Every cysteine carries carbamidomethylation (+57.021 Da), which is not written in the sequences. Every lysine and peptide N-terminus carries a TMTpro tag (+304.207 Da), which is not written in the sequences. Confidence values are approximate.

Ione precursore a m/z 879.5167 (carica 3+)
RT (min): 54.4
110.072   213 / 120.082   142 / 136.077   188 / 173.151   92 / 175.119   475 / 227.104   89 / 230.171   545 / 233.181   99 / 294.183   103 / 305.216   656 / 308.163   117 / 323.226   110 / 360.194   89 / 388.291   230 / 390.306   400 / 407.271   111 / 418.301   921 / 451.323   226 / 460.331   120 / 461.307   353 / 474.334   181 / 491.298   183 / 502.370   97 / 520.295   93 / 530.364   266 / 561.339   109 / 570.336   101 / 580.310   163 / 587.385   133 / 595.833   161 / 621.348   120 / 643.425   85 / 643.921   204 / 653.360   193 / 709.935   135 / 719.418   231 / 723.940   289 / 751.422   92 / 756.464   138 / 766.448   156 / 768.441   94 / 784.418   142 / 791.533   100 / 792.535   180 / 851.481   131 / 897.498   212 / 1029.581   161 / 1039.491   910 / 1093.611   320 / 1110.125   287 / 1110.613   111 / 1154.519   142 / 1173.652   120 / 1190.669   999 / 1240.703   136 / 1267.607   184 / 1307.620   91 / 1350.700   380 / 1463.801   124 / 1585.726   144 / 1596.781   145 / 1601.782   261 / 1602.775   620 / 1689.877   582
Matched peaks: imm(Y) at 136.08, y1 at 175.12, int PE at 227.10, int PPV at 294.18, cleaved tag at 305.22, a1 at 390.31, int PPVL at 407.27, b1 at 418.30, b3²⁺ at 474.33, int PK-CO at 502.37, y4 at 520.30, int PK at 530.36, int PPVLY at 570.34, b5²⁺ at 587.39, y10²⁺ at 595.83, y5 at 621.35, b6²⁺ at 643.92, b7²⁺ at 723.94, int PKPE at 756.46, y6 at 784.42, y7 at 897.50, int PKPELC at 1029.58, y9 at 1093.61, y16²⁺ at 1110.13, y10-NH3 at 1173.65, y10 at 1190.67, y11 at 1350.70, y12 at 1463.80, y14 at 1689.88
Proposed peptides: {"LPKPELCPPVLYTLMTR": "99%"}
Formula: C109[13C]14H204N24[15N]4O30S2
Theoretical neutral mass: 2635.5091 Da
Precursor mass error: +7.3 ppm
Explained intensity: 54%
Bond coverage: 11 of 16
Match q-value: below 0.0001
Protein: Protein-tyrosine kinase 2-beta (Ptk2b, Q9QVP9)
Location: 644-660
Residues the ladder does not order: P2-K3, P4-E5, P9-V10, L14-T16
Likely also present: WIDGCLEELYR [z=2] - y4 at 580.31, y8 at 1039.49, y9 at 1154.52, y10 at 1267.61

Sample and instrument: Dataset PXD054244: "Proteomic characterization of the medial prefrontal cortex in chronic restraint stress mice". Source organism: Mus musculus. The sample: material: medial prefrontal cortex. The digesting enzyme was trypsin. The instrument was Orbitrap Fusion Lumos.